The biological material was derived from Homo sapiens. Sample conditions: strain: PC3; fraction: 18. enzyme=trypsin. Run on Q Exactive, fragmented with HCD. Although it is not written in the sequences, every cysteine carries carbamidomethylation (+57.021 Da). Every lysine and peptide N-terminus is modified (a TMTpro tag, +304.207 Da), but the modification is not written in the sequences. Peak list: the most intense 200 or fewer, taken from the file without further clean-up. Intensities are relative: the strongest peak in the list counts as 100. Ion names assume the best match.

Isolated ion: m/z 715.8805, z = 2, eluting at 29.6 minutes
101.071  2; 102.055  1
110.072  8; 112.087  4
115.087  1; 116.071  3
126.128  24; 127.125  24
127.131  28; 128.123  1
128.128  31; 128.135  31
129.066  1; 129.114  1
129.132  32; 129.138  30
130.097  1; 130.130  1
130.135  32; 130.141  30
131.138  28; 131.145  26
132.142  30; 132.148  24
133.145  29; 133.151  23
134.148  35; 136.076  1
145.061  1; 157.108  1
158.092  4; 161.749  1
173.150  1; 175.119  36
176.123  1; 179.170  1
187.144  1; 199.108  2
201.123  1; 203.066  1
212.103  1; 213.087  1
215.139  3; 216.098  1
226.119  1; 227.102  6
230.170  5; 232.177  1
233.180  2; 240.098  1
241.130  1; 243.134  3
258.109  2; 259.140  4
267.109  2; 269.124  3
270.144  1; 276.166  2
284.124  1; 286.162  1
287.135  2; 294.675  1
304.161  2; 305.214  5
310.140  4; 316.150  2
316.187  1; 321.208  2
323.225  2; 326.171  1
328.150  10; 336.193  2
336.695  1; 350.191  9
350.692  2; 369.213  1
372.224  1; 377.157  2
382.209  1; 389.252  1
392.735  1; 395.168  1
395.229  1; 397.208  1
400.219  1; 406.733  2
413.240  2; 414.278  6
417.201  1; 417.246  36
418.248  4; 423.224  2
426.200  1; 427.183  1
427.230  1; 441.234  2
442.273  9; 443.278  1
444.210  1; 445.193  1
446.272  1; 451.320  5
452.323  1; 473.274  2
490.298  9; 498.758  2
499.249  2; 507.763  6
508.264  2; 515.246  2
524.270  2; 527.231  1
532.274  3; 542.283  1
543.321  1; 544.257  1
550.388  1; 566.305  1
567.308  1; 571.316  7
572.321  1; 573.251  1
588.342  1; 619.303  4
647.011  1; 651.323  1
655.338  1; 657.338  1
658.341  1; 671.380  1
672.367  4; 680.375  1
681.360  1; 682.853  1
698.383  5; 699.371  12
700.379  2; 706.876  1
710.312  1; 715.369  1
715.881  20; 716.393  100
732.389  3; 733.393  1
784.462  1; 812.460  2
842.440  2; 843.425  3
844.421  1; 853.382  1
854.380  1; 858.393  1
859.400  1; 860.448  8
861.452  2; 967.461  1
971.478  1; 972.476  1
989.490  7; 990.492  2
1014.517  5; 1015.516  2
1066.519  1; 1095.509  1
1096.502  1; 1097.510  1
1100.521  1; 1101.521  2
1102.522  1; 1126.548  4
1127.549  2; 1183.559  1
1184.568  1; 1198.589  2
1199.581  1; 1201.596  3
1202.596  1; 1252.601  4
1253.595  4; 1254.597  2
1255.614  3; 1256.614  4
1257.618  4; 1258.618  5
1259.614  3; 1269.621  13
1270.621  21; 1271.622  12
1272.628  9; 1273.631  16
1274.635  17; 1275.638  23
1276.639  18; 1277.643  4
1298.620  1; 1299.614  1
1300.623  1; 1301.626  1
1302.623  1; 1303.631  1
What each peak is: 175.119 y1 | 417.246 y3 | 134.148 reporter ion | 129.132 reporter ion | 130.135 reporter ion | 128.135 reporter ion | 128.128 reporter ion | 132.142 reporter ion | 129.138 reporter ion | 130.141 reporter ion | 133.145 reporter ion | 131.138 reporter ion | 127.131 reporter ion | 131.145 reporter ion | 127.125 reporter ion | 126.128 reporter ion | 132.148 reporter ion | 133.151 reporter ion | 715.881 precursor^2 | 699.371 b3 | 442.273 b1 | 110.072 imm. H | 860.448 y7 | 571.316 b2 | 989.490 y8 | 507.763 b6^2 | 414.278 a1 | 1014.517 b6 | 305.214 intact tag | 158.092 y1-NH3 | 418.248 y3 iso1 | 112.087 imm. R-NH3 | 619.303 y5 | 732.389 y6 | 843.425 y7-NH3 | 215.139 internal-LE-CO | 532.274 y4 | 243.134 internal-LE | 498.758 b6-H2O^2 | 101.071 imm. Q | 842.440 y7-H2O | 499.249 b6-NH3^2 | 515.246 y4-NH3 | 406.733 b4^2 | 812.460 b4 | 990.492 y8 iso1 | 304.161 y2 | 316.150 internal-ISD | 508.264 b6^2 iso1 | 1015.516 b6 iso1 | 258.109 internal-EQ | 287.135 y2-NH3 | 861.452 y7 iso1 | 700.379 b3 iso1 | 971.478 y8-H2O | 102.055 imm. E | 706.876 precursor-H2O^2 | 400.219 y3-NH3 | 240.098 internal-EQ-H2O | 844.421 y7-NH3 iso1 | 543.321 a2 | 681.360 b3-H2O | 201.123 internal-IS | 784.462 a4 | 443.278 b1 iso1 | 972.476 y8-H2O iso1 | 157.108 y1-H2O | 129.114 imm. R | 445.193 internal-SDLE | 130.130 reporter ion | 203.066 internal-SD | 671.380 a3 | 572.321 b2 iso1 | 128.123 reporter ion | 444.210 internal-QISD | 176.123 y1 iso1 | 733.393 y6 iso1
Proposed sequence: HEQISDLER, 99%
Chemical formula: C54[13C]7H100N16[15N]2O21; Measured neutral mass: 1429.746 Da